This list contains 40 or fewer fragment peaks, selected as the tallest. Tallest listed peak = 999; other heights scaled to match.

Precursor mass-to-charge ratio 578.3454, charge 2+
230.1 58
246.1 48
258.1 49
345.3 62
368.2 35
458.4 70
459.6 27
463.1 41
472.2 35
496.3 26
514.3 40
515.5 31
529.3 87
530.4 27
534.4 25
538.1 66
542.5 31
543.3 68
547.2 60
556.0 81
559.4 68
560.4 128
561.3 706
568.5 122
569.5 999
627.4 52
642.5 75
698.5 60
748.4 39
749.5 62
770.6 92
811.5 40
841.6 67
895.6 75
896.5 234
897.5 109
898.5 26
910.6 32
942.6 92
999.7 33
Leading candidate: (+57.02)-VGTAQLALVAR [85%]; or another sequence or form [15%]
Chemical formula: C50H90N16O15
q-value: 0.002
Protein: Translation initiation factor eIF2B subunit delta (Eif2b4, Q61749)
Position in protein: 419-429
Organism: Mus musculus
Peak identities: y2 246.1, y3 345.3, b4-H2O 368.2, y4 458.4, b5-H2O 496.3, b5 514.3, y5 529.3, y5 iso1 530.4, parent-H2O²⁺ 569.5, b6 627.4, y6 642.5, b7 698.5, y7 770.6, b8 811.5, y8 841.6, b9 910.6, y9 942.6, y10 999.7

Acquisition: Material from Mus musculus was analysed. The study identifies proteins that associate with PDZD8 in mouse neuroblastoma Neuro2A cells. FLAG-PDZD8 complexes were immunopurified from cells stably expressing FLAG-PDZD8 or a control vector, and peptides found in the control were subtracted to define PDZD8 interactors. Sample conditions: strain: Neuro2A; material: cells; extract: FLAG immunoprecipitate. Protease: trypsin. Data acquired on LTQ Orbitrap. Expect fragment mass errors of up to 0.5 m/z.